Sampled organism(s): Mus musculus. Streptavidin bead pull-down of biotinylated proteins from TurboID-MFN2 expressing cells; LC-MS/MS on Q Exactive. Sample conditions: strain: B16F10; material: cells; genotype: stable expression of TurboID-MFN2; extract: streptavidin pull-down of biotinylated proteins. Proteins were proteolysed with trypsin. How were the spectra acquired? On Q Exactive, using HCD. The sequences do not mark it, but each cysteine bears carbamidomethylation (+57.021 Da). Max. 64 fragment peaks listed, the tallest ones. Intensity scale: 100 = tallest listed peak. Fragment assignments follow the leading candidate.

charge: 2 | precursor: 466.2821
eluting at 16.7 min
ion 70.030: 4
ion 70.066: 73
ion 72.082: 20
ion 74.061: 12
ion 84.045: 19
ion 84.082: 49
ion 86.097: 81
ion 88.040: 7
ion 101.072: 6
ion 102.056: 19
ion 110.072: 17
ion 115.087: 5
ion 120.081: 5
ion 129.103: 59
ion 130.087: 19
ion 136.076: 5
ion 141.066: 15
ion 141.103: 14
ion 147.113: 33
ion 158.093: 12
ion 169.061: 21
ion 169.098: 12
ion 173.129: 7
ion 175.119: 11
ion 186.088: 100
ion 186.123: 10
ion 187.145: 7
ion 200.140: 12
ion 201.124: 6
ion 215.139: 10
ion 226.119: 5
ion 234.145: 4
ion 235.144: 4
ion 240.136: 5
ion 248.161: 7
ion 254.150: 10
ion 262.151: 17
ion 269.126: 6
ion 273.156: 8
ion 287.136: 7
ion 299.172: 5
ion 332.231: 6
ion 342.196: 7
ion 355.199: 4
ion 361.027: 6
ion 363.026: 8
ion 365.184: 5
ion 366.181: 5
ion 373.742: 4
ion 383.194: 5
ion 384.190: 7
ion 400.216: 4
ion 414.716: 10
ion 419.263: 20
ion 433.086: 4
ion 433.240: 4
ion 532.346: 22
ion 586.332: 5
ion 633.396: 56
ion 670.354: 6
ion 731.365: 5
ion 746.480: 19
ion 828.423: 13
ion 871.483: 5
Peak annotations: 74.061 imm. T | 84.082 imm. K-NH3 | 86.097 imm. L/I | 129.103 y1-H2O | 130.087 y1-NH3 | 147.113 y1 | 158.093 a2 | 169.061 b2-NH3 | 173.129 internal-LS-CO | 186.088 b2 | 186.123 internal-GK | 187.145 internal-IT-CO | 201.124 internal-LS | 215.139 internal-IT | 273.156 internal-SGK | 299.172 b3 | 332.231 y3 | 373.742 y7++ | 383.194 b4-NH3 | 400.216 b4 | 419.263 y4 | 532.346 y5 | 633.396 y6 | 746.480 y7
Putative IDs:
1. ANITLSGKK [0.99]
Elemental formula: C40H74N12O13; Intensity explained: 59%; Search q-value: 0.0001; Measured neutral mass: 930.550 Da; Residues the ladder does not order: A1-N2, G7-K8